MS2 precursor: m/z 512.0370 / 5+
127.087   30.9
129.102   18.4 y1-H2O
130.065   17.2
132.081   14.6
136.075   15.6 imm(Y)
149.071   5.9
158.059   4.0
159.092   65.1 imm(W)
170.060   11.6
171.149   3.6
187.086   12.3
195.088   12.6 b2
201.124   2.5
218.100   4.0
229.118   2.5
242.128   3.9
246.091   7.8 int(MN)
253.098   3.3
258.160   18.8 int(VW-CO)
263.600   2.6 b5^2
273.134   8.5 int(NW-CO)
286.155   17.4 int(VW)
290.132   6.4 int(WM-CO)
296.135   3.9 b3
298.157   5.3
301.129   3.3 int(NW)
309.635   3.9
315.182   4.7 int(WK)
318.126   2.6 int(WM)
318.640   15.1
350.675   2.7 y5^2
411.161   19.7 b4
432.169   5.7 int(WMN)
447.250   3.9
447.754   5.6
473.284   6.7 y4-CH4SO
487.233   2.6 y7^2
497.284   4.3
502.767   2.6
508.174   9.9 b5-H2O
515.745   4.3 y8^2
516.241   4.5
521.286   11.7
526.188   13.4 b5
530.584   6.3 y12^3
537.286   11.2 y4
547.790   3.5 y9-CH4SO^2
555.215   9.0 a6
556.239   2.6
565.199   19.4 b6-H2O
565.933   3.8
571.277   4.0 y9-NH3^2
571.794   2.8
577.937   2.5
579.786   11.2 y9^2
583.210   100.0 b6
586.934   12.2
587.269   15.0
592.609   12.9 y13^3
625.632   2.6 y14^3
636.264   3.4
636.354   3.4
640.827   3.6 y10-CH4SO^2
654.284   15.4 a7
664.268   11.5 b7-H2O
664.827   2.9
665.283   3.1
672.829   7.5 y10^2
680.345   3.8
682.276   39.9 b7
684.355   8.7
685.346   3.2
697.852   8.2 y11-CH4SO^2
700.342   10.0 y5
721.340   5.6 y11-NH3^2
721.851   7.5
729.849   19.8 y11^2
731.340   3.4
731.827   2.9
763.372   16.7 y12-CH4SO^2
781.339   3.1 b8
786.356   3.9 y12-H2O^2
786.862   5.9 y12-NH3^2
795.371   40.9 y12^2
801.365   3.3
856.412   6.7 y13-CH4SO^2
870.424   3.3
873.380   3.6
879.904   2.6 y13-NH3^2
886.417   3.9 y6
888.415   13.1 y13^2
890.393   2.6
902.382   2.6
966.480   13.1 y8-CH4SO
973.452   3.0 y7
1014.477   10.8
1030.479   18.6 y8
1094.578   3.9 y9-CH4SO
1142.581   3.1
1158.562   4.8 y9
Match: HGTDDGVVWMNWKGSWYSM(ox)RK
Est. probability: 99%
Mods: oxidation on M19
Theoretical neutral mass: 2555.1474 Da
Precursor error: +0.5 ppm
Backbone bonds with an ion: 16 of 20
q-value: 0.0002
Measured neutral mass: 2555.149 Da
Residues the ladder does not order: H1-G2, S18-K21

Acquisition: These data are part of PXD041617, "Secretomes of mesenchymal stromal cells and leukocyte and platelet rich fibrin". Source species: Homo sapiens. Sample conditions: material: L-PRF conditioned medium; extract: conditioned medium, 3 kDa ultrafiltration. Digestion enzyme: trypsin. Instrument: LTQ Orbitrap Elite, HCD.